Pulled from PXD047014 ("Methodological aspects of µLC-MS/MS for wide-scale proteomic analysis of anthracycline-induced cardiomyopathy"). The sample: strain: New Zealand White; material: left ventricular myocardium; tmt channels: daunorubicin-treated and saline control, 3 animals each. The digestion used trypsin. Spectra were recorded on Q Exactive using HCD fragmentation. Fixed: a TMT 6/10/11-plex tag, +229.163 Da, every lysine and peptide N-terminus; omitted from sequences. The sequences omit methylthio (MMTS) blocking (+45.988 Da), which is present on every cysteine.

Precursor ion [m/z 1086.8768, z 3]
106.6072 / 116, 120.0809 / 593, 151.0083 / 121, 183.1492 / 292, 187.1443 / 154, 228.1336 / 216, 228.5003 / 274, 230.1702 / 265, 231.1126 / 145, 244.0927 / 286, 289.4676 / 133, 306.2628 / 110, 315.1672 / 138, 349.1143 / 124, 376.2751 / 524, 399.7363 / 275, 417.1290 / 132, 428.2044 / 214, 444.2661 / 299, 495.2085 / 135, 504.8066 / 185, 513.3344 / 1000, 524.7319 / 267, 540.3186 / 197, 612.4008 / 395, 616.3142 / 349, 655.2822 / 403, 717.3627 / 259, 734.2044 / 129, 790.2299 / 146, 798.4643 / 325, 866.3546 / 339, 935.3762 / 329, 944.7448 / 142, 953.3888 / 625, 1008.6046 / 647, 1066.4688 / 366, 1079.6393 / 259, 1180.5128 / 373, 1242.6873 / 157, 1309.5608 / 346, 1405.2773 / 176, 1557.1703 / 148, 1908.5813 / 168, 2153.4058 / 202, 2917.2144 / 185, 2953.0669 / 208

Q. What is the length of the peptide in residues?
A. Residues: 26.

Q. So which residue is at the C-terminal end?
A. The residue is lysine (K).

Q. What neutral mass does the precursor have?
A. 3257.609 Da; that is (m/z − 1.00728) times 3.

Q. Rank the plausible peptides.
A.
1) VDGDTCSLNEFTITGSTYAPIGEVHK [firm]

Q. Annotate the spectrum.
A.
mz,ion
120.0809,F immonium
228.1336,internal LN
230.1702,tag ion
244.0927,internal NE
315.1672,internal SLN
376.2751,y(1)
399.7363,y(5)^2+
444.2661,b(2)
504.8066,y(7)^2+
513.3344,y(2)
540.3186,y(8)^2+
612.4008,y(3)
616.3142,b(4)
717.3627,b(5)
798.4643,y(5)
866.3546,b(6)
935.3762,b(7)-H2O
953.3888,b(7)
1008.6046,y(7)
1066.4688,b(8)
1079.6393,y(8)
1180.5128,b(9)
1242.6873,y(9)
1309.5608,b(10)